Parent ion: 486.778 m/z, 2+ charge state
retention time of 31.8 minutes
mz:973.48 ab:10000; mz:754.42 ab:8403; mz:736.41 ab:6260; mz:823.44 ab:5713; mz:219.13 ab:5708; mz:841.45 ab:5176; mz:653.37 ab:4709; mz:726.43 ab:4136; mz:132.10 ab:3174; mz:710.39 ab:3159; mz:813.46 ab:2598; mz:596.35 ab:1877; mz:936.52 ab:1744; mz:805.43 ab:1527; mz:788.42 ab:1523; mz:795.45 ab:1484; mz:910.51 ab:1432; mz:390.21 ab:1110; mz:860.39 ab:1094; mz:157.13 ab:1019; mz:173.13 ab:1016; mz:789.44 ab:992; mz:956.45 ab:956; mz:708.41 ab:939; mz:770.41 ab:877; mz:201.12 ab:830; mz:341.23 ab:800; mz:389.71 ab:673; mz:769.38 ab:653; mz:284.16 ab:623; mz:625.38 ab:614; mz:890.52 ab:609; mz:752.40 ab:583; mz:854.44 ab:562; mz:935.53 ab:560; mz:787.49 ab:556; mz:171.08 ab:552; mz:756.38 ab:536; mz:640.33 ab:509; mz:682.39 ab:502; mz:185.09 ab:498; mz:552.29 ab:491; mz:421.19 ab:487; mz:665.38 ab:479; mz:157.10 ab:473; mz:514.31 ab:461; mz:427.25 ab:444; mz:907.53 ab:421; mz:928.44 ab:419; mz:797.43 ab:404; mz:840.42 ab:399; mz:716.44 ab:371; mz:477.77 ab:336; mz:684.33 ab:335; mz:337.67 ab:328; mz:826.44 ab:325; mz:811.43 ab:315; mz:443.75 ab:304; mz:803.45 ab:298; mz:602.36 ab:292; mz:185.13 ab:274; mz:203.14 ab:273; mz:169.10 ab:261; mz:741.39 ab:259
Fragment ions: y1 at 132.10; internal PS-CO at 157.10; a2 at 157.13; internal AP at 169.10; internal PS at 185.09; b2 at 185.13; y2-H2O at 201.12; y2 at 219.13; b3 at 341.23; precursor-H2O++ at 477.77; b6 at 596.35; a7 at 625.38; b7 at 653.37; a8 at 726.43; b8-H2O at 736.41; b8 at 754.42; y8-H2O at 770.41; y8 at 788.42; a9 at 813.46; b9-H2O at 823.44; b9 at 841.45
Assignment: AIRAPSGTSL
Confidence: 99%
Chemical formula: C41H73N13O14
Calculated mass: 971.5400 Da
Matched intensity: 58%
Backbone bonds with an ion: 6 of 9
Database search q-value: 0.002
Protein match: Transcription factor E2F4 (E2F4, Q16254)
Species: Homo sapiens
Neutral mass: 971.541 Da
Residues whose order the peaks leave open: A1-I2, A4-S6

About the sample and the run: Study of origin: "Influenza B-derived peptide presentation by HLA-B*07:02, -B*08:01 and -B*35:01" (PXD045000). The biological material was derived from Homo sapiens. Recorded for this sample: strain: C1R.B*07:02; material: B-lymphoblastoid cells; genotype: transfected with HLA-B*07:02; treatment: uninfected; extract: HLA class I peptides immunopurified with W6/32 antibody; fraction: pool 2. The peptides were not produced by a protease digestion step. The mass spectrometer used for acquisition was Q Exactive.